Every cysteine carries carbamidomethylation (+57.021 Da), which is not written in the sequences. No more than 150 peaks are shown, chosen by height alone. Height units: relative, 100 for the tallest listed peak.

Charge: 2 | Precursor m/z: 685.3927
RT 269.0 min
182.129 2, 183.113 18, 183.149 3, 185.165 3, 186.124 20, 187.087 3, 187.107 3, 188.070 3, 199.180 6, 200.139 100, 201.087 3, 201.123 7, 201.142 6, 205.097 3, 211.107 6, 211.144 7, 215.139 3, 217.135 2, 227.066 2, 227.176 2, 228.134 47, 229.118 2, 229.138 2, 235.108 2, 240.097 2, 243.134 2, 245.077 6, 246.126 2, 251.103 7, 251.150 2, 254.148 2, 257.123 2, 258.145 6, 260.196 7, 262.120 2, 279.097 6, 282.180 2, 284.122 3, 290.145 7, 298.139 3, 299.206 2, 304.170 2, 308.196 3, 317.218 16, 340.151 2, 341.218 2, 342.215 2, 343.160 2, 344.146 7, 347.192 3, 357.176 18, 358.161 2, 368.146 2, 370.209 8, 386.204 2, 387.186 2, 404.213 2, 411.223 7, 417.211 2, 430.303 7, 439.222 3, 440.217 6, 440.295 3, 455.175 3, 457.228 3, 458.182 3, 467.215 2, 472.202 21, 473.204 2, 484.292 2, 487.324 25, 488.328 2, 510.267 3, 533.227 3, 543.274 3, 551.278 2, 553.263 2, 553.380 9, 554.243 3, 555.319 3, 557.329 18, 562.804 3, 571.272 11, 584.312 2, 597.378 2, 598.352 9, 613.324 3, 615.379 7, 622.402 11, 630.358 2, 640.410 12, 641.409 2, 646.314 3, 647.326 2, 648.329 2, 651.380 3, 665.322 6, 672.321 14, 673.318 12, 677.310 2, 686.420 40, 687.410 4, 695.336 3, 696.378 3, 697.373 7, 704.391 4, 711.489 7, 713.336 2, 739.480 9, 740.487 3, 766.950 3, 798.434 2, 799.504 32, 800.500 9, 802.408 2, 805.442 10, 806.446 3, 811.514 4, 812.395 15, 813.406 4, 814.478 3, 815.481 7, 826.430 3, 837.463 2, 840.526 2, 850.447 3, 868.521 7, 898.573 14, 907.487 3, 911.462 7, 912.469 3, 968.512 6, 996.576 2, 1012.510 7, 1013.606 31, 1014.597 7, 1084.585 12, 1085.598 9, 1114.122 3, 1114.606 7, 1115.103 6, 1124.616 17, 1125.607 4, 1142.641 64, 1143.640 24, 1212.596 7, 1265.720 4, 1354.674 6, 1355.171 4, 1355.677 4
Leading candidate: NIEDVIAQGIGKL - firm, 99%
Mods: none | Elemental formula: C60H104N16O20 | Calculated monoisotopic mass: 1368.7613 Da | Error: +7.0 ppm | From protein: Large ribosomal subunit protein P2 (RPLP2, P05387) | Protein positions: 50-62 | Species: Homo sapiens | Order not shown by the fragments: N1-I2, I6-A7, K12-L13
Explained peaks:
ion	m/z
y2	260.196
y3	317.218
y4	430.303
y5	487.324
y6	615.379
y6^2+	308.196
y8	799.504
y9	898.573
y10	1013.606
y11	1142.641
b2	228.134
b3	357.176
b4	472.202
b5	571.272
y3-H2O	299.206
y6-NH3	598.352
y10-NH3	996.576
b2-NH3	211.107
b3-NH3	340.151
b4-NH3	455.175
b5-H2O	553.263
b5-NH3	554.243
a2	200.139
a5	543.274
internal GK	186.124
internal IE-CO	215.139
internal ED-H2O	227.066
internal IE	243.134
internal ED	245.077
internal AQG	257.123
internal EDV	344.146
internal IED	358.161
internal IAQG	370.209
internal IEDV	457.228
a2 M+1	201.142
b2 M+1	229.138
b4 M+1	473.204
y5 M+1	488.328
y8 M+1	800.500
y11 M+1	1143.640

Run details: The sample originates from Homo sapiens. Conditions of this sample: material: cell lysate tryptic digest; method: 1D RP UHPLC-MS/MS, 360 min gradient. For these spectra the fragmentation method was HCD.